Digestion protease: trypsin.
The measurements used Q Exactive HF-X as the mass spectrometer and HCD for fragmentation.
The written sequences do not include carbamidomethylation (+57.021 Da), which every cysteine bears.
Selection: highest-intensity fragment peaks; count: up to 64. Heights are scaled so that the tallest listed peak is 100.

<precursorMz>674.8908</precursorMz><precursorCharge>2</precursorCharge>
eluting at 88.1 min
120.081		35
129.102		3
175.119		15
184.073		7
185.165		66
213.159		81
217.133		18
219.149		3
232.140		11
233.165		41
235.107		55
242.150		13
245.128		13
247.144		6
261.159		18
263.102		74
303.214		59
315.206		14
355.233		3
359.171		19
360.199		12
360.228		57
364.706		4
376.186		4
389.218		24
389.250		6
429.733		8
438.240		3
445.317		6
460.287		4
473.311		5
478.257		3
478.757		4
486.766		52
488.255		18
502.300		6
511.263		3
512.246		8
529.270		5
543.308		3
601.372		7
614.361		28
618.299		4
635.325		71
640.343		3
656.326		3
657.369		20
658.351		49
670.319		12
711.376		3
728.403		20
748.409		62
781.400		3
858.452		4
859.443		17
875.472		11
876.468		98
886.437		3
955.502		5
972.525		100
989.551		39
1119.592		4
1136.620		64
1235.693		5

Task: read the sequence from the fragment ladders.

A neutral mass of 1347.767 Da follows from the precursor at m/z 674.8908 with charge 2+.

The y series is read from the C-terminus and starts from water plus a proton (19.018):
y1 175.119: +156.101 = R
y2 232.140: +57.021 = G
y3 360.199: +128.059 = Q
y4 488.255: +128.056 = Q
y5 635.325: +147.070 = F
y6 748.409: +113.084 = L/I
y7 876.468: +128.059 = Q
y8 989.551: +113.083 = L/I
y9 1136.620: +147.069 = F
y10 1235.693: +99.073 = V
Subtracting the last y ion from MH+: 113.08 = L/I

For the b series, read from the N-terminus and start from a proton (1.007):
b2 213.159: +212.152 = a gap consistent with L/I + V
b3 360.228: +147.069 = F
b4 473.311: +113.083 = L/I
b5 601.372: +128.061 = Q

Matched peptide: IVFIQIFQQGR. Calculated mass: 1347.766 Da. Caveat: nothing in these steps tells L from I.

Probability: 99%
Assignments: [(120.081, "imm. F"), (175.119, "y1+"), (185.165, "a2+"), (213.159, "b2+"), (219.149, "internal VF-CO"), (232.140, "y2+"), (233.165, "internal FI-CO"), (242.150, "internal IQ"), (247.144, "internal VF"), (261.159, "internal FI"), (355.233, "internal IQI"), (360.199, "y3+"), (360.228, "b3+"), (389.218, "internal FIQ"), (445.317, "a4+"), (473.311, "b4+"), (486.766, "y8-NH3++"), (488.255, "y4+"), (502.300, "internal FIQI"), (601.372, "b5+"), (618.299, "y5-NH3+"), (635.325, "y5+"), (748.409, "y6+"), (859.443, "y7-NH3+"), (876.468, "y7+"), (972.525, "y8-NH3+"), (989.551, "y8+"), (1119.592, "y9-NH3+"), (1136.620, "y9+"), (1235.693, "y10+")]